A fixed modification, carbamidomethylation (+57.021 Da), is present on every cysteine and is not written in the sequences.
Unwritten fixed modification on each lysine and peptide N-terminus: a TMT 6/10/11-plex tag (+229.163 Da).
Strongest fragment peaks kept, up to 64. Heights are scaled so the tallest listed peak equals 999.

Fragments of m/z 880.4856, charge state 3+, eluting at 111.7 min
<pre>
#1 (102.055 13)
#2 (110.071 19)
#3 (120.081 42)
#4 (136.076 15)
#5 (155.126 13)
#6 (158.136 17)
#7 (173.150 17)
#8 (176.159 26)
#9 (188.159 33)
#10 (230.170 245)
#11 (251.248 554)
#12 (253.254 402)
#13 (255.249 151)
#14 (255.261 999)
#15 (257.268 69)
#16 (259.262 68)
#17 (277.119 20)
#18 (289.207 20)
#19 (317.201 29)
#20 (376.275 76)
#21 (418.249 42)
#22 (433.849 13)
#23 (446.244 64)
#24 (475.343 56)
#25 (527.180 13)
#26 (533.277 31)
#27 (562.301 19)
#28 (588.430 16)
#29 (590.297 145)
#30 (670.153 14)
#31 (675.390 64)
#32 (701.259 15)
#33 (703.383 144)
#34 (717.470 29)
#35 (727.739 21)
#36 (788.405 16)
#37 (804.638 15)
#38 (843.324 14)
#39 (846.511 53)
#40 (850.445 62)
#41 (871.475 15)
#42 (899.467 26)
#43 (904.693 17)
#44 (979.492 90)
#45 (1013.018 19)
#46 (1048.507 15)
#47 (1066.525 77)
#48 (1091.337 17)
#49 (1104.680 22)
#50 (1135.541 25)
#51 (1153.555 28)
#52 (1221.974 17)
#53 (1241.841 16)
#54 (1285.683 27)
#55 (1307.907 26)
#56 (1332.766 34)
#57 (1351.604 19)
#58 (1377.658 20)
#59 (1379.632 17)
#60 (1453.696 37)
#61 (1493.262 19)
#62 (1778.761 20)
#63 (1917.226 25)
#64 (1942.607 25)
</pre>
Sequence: SESGIFESSPEGKEEIVK (near certain, 99%)
Calculated monoisotopic mass: 2638.4310 Da; Precursor error: +1.5 ppm; Share of listed intensity explained: 33%; Neutral mass: 2638.435 Da; Order taken from the database: P10-K13
Fragment annotation: 230.170 cleaved tag, 590.297 b4, 703.383 b5, 979.492 b7, 1066.525 b8, 376.275 y1, 675.390 a5, 446.244 b2, 850.445 b6, 475.343 y2, 846.511 y5, 418.249 a2, 120.081 immonium F, 533.277 b3, 317.201 b1, 717.470 y4, 1153.555 b9, 899.467 internal-PEGKEE, 1135.541 b9-H2O, 289.207 a1, 562.301 a4, 588.430 y3, 1048.507 b8-H2O, 102.055 immonium E

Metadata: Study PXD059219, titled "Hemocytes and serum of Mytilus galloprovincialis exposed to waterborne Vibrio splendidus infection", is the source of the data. Species of origin: Mytilus galloprovincialis. Digestion protease: trypsin. Spectrometer: LTQ Orbitrap Elite.